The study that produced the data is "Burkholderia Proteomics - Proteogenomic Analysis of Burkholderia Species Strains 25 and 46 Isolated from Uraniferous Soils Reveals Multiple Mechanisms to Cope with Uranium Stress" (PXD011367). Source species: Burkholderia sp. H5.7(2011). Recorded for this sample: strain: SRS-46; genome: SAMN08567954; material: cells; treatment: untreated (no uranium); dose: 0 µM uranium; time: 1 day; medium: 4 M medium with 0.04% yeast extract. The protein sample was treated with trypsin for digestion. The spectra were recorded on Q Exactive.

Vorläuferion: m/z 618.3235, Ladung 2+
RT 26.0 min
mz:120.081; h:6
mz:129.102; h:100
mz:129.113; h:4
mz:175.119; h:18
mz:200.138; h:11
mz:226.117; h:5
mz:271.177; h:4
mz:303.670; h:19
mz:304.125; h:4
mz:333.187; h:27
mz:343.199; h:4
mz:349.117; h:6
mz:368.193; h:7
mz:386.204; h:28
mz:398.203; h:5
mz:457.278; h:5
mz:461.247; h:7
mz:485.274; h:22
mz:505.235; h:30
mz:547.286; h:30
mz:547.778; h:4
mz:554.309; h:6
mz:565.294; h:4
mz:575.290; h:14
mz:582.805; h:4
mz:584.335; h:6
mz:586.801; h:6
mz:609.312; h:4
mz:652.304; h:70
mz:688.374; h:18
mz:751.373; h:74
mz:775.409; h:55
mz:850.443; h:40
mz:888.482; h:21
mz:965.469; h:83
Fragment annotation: 175.119: y1, 333.187: y3, 505.235: y5, 652.304: y6, 751.373: y7, 850.443: y8, 965.469: y9, 547.286: y10++, 582.805: y11++, 271.177: b3, 386.204: b4, 485.274: b5, 584.335: b6, 368.193: b4-H2O, 457.278: a5, 609.312: parent-H2O++, 200.138: AK internal, 343.199: KDV internal, 120.081: immonium F, 129.113: immonium R
Leading candidate: AAKDVVFGDSAR (prob. 0.99)
Modified residues: none | Molecular formula: C53H86N16O18 | Theoretical neutral mass: 1234.6306 Da | Error: +1.5 ppm | Intensity explained: 64% | Cleavages seen: 9 of 11 | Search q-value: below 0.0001 | Residues the ladder does not order: G8-D9, S10-A11